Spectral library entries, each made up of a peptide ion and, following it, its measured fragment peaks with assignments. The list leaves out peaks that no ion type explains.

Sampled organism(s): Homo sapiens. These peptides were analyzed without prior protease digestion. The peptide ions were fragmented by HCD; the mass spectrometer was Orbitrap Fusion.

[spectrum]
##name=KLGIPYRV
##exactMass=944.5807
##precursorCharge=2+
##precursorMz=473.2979
84.080=100% = Imm-K-17;
86.096=26% = Imm-L/I;
101.107=6% = a1;
112.086=5% = Imm-R-17;
136.075=6% = Imm-Y;
224.175=3% = b2-18;
242.186=4% = b2;
257.160=4% = y2-17;
282.181=3% = b3-17;
384.297=6% = a4;
412.292=5% = b4;
420.224=3% = y3-17;
437.250=2% = y3;
464.784=8% = precursor-17^2;
517.277=12% = y4-17;
534.304=41% = y4;
647.388=3% = y5;
704.408=60% = y6;
817.492=45% = y7
Certainty: 99%